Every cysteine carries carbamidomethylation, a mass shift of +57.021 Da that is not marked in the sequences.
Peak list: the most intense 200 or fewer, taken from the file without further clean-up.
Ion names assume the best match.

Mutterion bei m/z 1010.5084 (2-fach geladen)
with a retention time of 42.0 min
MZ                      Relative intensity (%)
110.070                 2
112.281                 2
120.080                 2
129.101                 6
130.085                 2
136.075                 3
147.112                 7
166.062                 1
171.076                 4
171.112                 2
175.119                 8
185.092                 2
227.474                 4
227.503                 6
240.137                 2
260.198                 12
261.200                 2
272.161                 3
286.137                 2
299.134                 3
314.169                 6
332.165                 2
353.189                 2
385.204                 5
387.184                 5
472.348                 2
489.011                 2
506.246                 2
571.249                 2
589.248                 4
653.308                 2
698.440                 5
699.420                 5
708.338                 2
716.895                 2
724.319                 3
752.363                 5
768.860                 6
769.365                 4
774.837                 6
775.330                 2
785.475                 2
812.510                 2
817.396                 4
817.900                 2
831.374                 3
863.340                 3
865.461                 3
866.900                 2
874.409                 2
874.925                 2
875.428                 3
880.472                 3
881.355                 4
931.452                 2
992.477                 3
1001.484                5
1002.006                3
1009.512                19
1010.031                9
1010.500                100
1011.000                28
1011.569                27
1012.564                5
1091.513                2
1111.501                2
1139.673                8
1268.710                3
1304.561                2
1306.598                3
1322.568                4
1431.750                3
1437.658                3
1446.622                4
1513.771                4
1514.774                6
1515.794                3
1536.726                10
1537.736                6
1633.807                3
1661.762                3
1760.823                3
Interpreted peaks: 147.112 y1 +K, 260.198 y2 +L, 472.348 y4 +LV, 698.440 y6 +PE, 785.475 y7 +S, 1139.673 y10 +KPE, 1268.710 y11 +E, 1431.750 y12 +Y, 1633.807 y14 +SD, 874.925 y15(2+) +D, 272.161 b3 +TGI, 387.184 b4 +D, 589.248 b6 +SD, 881.355 b8 +YE, 1322.568 b12, 774.837 b14(2+) +PE, 1661.762 b15 +L, 831.374 b15(2+), 1760.823 b16 +V, 129.101 y1-H2O, 130.085 y1-NH3, 863.340 b8-H2O, 1304.561 b12-H2O, 1001.484 precursor-H2O(2+), 1002.006 precursor-NH3(2+), 286.137 internal GID, 653.308 internal PESPEL, 136.075 immonium Y, 261.200 y2 isotope, 875.428 y15(2+) isotope
Leading candidate: TGIDSDYEKPESPELVLK [0.99]
Modifications: none
Elemental formula: C89H142N20O33
Calculated mass: 2019.0048 Da
Backbone bonds with an ion: 11 of 17
Source protein: 3'-phosphoadenosine 5'-phosphosulfate synthase 2 (PAPSS2, A0AAA9SQ55)
Residues: 177-194

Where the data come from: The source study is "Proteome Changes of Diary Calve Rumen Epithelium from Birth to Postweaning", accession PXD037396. Source species: Bos taurus. The sample: strain: Holstein; material: rumen epithelium. Enzyme: trypsin. The instrument was Q Exactive HF, and the fragmentation method was HCD.